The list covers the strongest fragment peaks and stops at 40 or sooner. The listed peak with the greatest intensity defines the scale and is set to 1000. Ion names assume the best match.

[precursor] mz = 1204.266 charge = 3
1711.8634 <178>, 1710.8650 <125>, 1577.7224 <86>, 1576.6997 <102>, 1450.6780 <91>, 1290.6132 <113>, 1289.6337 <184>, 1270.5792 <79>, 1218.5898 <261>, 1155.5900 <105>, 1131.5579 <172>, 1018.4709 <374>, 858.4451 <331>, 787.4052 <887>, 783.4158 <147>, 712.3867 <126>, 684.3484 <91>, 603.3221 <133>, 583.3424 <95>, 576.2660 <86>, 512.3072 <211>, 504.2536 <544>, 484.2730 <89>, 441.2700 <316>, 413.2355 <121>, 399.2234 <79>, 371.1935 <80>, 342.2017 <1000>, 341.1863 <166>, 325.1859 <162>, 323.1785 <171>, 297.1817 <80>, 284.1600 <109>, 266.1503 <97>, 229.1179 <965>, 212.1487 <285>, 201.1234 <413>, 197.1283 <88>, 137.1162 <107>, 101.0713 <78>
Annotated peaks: y2+ +GK[+8.0142] 212.1487; y3+ +E 341.1863; y4+ +Y 504.2536; y5+ +V 603.3221; y7+ +PS 787.4052; y8+ +A 858.4451; y9+ +C[+57.0215] 1018.4709; y10+ +L 1131.5579; y11+ +S 1218.5898; y12+ +A 1289.6337; b2+ +DL 229.1179; b3+ +L 342.2017; b4+ +V 441.2700; b5+ +A 512.3072; b6+ +A 583.3424; b7+ +E 712.3867; b8+ +A 783.4158; b16+ 1710.8650; y1-H2O+ 137.1162; y3-H2O+ 323.1785; a2+ 201.1234; internal PV 197.1283; internal SPV-H2O 266.1503; internal SPV 284.1600; internal PVQ 325.1859; internal VAAE 371.1935; internal PSVYE 576.2660; imm Q 101.0713; b16+ iso1 1711.8634
Peptide: DLLVAAEAFSELNHLSPVQGTEASLC[+57.0215]APSVYEGK[+8.0142] [confident, 99%]
Monoisotopic mass: 3609.7752 Da; Share of listed intensity explained: 88%; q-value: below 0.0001; Organism: Homo sapiens

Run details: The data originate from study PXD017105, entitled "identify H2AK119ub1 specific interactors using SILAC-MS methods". Sample species: Homo sapiens. Sample details: strain: HEK293T; material: nuclear extract pull-down; extract: mononucleosome pull-down, in-gel digest; bait: H2AK119ub1 mononucleosome and unmodified H2A mononucleosome mixed. The digest was prepared with trypsin. Acquired on Q Exactive with HCD.